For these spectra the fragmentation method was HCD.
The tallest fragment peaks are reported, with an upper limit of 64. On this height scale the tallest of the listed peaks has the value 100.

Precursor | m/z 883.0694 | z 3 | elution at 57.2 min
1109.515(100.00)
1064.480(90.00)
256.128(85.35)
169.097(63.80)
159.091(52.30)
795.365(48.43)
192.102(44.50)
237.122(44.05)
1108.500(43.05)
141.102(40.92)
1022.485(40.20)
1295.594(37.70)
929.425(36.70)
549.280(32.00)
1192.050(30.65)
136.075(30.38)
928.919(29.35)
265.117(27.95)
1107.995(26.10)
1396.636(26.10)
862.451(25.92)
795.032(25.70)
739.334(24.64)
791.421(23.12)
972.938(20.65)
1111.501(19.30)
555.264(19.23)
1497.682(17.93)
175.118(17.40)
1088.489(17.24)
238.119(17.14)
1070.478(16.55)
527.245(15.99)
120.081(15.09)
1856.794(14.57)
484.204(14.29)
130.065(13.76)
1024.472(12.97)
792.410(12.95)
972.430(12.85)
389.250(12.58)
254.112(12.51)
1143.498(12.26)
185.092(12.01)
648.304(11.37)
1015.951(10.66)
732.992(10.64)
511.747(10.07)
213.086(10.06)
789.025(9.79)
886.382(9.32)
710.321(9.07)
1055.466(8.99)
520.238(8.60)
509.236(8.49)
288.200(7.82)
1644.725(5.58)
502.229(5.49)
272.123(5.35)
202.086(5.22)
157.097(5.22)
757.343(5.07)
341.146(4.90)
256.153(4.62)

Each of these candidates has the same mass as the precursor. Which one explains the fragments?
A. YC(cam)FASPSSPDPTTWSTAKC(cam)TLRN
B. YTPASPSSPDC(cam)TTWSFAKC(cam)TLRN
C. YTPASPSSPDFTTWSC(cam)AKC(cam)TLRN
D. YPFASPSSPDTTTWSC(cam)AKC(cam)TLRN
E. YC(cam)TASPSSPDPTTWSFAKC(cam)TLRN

YTPASPSSPDFTTWSC(cam)AKC(cam)TLRN, listed as C.

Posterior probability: 99%
Assigned peaks: 1109.515: y9; 1064.480: y18^2; 256.128: internal PAS; 169.097: internal PA; 159.091: imm(W); 795.365: y21^3 iso1; 237.122: a2; 1108.500: y19^2 iso1; 141.102: internal PA-28; 1022.485: y8; 1295.594: y10; 929.425: y15^2 iso1; 1192.050: y21^2; 136.075: imm(Y); 928.919: y15^2; 265.117: b2; 1107.995: y19^2; 1396.636: y11; 862.451: y7; 795.032: y21^3; 791.421: y6; 972.938: y16^2 iso1; 555.264: y9^2; 1497.682: y12; 238.119: internal PAS-18; 527.245: internal PASPSS; 120.081: imm(F); 1856.794: b17; 484.204: internal PSSPD; 972.430: y16^2; 254.112: internal SPS-18; 1143.498: y20^2; 185.092: internal SP; 648.304: y10^2; 1015.951: y17^2; 511.747: y8^2; 213.086: internal PD; 1055.466: y18-18^2; 520.238: b5; 502.229: b5-18; 272.123: internal SPS; 157.097: internal SP-28